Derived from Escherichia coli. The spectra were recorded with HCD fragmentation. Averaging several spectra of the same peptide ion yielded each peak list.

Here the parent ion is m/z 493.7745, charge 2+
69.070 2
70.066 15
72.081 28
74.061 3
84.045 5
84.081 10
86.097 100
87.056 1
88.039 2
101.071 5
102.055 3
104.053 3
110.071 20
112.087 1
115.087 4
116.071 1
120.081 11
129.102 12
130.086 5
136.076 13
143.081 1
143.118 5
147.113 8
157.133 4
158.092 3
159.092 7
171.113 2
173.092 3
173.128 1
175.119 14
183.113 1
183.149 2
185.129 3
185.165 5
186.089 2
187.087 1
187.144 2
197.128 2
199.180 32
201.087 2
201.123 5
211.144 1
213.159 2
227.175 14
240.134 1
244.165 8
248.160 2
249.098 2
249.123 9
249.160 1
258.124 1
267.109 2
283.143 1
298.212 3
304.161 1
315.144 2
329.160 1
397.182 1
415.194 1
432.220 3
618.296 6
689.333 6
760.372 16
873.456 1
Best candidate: LLAAWQER, 0.99
Mods: none
Theoretical neutral mass: 985.5345 Da
Intensity explained: 55%
Protein match: Probable cyclic di-GMP phosphodiesterase PdeK (pdeK, P37649)
What each peak is:
69.070 2 unassigned
70.066 15 unassigned
72.081 28 unassigned
74.061 3 unassigned
84.045 5 immonium E-H2O
84.081 10 unassigned
86.097 100 immonium L/I
87.056 1 unassigned
88.039 2 unassigned
101.071 5 immonium Q
102.055 3 immonium E
104.053 3 unassigned
110.071 20 unassigned
112.087 1 immonium R-NH3
115.087 4 int(AA-CO)
116.071 1 unassigned
120.081 11 unassigned
129.102 12 unassigned
130.086 5 unassigned
136.076 13 unassigned
143.081 1 int(AA)
143.118 5 unassigned
147.113 8 unassigned
157.133 4 int(LA-CO)
158.092 3 y1-NH3+
159.092 7 immonium W
171.113 2 unassigned
173.092 3 unassigned
173.128 1 unassigned
175.119 14 y1+
183.113 1 unassigned
183.149 2 unassigned
185.129 3 int(LA)
185.165 5 unassigned
186.089 2 unassigned
187.087 1 unassigned
187.144 2 unassigned
197.128 2 unassigned
199.180 32 a2+
201.087 2 unassigned
201.123 5 unassigned
211.144 1 unassigned
213.159 2 unassigned
227.175 14 b2+
240.134 1 unassigned
244.165 8 unassigned
248.160 2 unassigned
249.098 2 unassigned
249.123 9 unassigned
249.160 1 unassigned
258.124 1 int(AW)
267.109 2 unassigned
283.143 1 unassigned
298.212 3 b3+
304.161 1 y2+
315.144 2 int(WQ)
329.160 1 int(AAW)
397.182 1 unassigned
415.194 1 y3-NH3+
432.220 3 y3+
618.296 6 y4+
689.333 6 y5+
760.372 16 y6+
873.456 1 y7+